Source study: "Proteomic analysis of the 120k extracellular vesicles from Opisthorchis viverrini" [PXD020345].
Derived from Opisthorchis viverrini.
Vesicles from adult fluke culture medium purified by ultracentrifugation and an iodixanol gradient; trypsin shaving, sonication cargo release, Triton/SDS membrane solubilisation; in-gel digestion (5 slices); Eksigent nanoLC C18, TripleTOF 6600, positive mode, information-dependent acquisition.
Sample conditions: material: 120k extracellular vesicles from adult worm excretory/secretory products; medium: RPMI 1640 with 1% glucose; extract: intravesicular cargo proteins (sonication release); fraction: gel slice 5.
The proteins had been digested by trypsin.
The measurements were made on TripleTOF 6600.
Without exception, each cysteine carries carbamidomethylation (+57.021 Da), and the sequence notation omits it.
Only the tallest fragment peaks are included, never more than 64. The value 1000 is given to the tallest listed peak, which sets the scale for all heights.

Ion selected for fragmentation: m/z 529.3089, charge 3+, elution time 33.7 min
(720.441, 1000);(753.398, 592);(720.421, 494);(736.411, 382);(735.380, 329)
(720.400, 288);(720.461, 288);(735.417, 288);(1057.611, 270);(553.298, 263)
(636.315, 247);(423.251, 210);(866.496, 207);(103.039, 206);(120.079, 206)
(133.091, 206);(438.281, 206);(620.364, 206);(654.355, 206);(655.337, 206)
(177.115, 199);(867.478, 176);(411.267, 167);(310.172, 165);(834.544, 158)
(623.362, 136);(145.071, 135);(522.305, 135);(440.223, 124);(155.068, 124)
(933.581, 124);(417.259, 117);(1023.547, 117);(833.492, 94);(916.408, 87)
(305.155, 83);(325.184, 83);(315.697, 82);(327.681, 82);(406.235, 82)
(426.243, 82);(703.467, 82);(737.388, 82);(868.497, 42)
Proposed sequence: DPVQLTVLPTVIYK, probability 0.99
Modifications: none
Calculated monoisotopic mass: 1584.9127 Da
Precursor mass error: -4.9 ppm
Share of listed intensity explained: 42%
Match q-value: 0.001
Protein match: PDZ/DHR/GLGF domain protein (X801_00419, A0A1S8XAB9)
Protein positions: 267-280
Neutral mass: 1584.905 Da
Peak annotations:
310.172 y2+
423.251 y3+
522.305 y4+
623.362 y5+
720.421 y6+
833.492 y7+
417.259 y7++
440.223 b4+
553.298 b5+
654.355 b6+
753.398 b7+
866.496 b8+
406.235 y3-NH3+
636.315 b6-H2O+
735.417 b7-H2O+
736.411 b7-NH3+
325.184 internal PVQ